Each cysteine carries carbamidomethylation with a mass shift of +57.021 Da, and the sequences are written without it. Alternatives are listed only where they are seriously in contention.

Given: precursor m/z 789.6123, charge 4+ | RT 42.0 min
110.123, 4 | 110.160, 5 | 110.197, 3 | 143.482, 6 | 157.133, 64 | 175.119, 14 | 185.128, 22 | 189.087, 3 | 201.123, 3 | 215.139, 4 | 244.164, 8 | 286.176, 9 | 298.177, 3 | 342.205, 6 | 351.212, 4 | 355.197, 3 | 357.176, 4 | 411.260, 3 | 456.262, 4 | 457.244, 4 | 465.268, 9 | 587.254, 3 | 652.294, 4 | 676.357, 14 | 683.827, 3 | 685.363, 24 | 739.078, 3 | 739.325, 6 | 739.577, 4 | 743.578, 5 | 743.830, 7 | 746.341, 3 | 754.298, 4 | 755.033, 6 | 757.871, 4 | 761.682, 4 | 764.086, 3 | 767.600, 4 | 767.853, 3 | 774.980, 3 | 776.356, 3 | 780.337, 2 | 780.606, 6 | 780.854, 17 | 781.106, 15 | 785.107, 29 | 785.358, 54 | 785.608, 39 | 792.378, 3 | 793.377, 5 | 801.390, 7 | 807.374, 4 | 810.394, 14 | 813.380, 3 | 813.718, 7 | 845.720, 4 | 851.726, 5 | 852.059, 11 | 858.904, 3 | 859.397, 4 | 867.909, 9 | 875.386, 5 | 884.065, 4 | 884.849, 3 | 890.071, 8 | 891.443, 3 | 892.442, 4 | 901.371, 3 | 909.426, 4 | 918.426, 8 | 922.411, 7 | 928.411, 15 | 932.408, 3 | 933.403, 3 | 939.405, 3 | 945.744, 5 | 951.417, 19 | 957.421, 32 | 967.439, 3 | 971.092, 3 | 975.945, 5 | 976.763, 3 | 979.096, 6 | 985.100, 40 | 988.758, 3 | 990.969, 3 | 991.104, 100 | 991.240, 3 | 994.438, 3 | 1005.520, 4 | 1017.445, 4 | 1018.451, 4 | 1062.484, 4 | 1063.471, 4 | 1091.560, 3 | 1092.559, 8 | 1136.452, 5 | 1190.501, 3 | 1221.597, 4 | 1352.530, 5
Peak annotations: 157.133 a2, 175.119 y1, 185.128 b2, 189.087 internal-TS, 215.139 internal-LT, 244.164 y3^2+, 286.176 b3, 342.205 y5-18^2+, 351.212 y5^2+, 355.197 b4-18, 456.262 y7-18^2+, 457.244 y11^3+, 465.268 y7^2+, 676.357 y11-18^2+, 685.363 y11^2+, 743.578 y25^4+, 743.830 y25^4+ isotope, 757.871 y12-18^2+, 785.107 precursor-18^4+, 785.358 precursor-17^4+, 785.608 precursor-17^4+ isotope, 801.390 y13-18^2+, 810.394 y13^2+, 813.380 y20^3+, 813.718 y20^3+ isotope, 851.726 y21^3+, 852.059 y21^3+ isotope, 858.904 y14-18^2+, 859.397 y14-17^2+, 867.909 y14^2+, 884.849 b16-18^2+, 890.071 y22^3+, 909.426 y15-18^2+, 918.426 y15^2+, 928.411 y23^3+, 957.421 y24^3+, 967.439 y16-17^2+, 975.945 y16^2+, 991.104 y25^3+, 994.438 b26^3+
Candidate: ALTSDDDRPYADTDSM[Dioxidation]PEVDLDVDRRR, probability 0.90
Molecular formula: C127H203N39O53S
Monoisotopic mass: 3154.4109 Da
Error: +2.9 ppm
Share of listed intensity explained: 65%
Bonds covered: 15 of 26
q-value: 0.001
Measured neutral mass: 3154.420 Da
Residues whose order the peaks leave open: A1-L2, R8-A11, S15-M16, P17-D20, L21-D22, V23-D24

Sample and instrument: Source organism: Caenorhabditis elegans. Sample conditions: treatment: BS3 cross-linking; dose: 0.5 mM BS3; extract: in-gel trypsin digest of cross-linked bands. Enzymatic digestion was performed using trypsin. The mass spectrometer used for acquisition was Orbitrap Ascend.